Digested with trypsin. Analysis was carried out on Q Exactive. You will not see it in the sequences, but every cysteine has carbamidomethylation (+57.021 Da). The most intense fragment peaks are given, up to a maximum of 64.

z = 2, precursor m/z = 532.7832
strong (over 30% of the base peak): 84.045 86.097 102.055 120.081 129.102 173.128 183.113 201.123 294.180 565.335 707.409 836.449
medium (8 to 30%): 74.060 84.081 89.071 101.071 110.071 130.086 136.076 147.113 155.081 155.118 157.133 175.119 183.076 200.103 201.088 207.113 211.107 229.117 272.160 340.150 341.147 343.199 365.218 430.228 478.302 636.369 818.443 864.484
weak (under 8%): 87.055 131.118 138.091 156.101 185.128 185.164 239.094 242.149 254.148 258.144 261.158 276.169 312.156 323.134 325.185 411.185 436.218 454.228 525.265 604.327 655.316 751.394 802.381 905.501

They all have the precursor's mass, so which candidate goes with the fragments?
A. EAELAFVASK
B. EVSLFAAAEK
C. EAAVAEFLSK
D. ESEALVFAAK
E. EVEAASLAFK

EVEAASLAFK, labeled E.

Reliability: 0.99
Peak identities: [(84.045, "imm E-H2O"), (84.081, "imm K-NH3"), (86.097, "imm L/I"), (102.055, "a1+"), (120.081, "imm F"), (129.102, "y1-H2O+"), (130.086, "y1-NH3+"), (147.113, "y1+"), (157.133, "int LA-CO"), (183.076, "int EA-H2O"), (185.128, "int LA"), (201.088, "int EA"), (201.123, "a2+"), (211.107, "b2-H2O+"), (229.117, "b2+"), (254.148, "int ASL-H2O"), (272.160, "int ASL"), (276.169, "y2-H2O+"), (294.180, "y2+"), (340.150, "b3-H2O+"), (343.199, "int AASL"), (365.218, "y3+"), (411.185, "b4-H2O+"), (478.302, "y4+"), (565.335, "y5+"), (636.369, "y6+"), (707.409, "y7+"), (818.443, "y8-H2O+"), (836.449, "y8+")]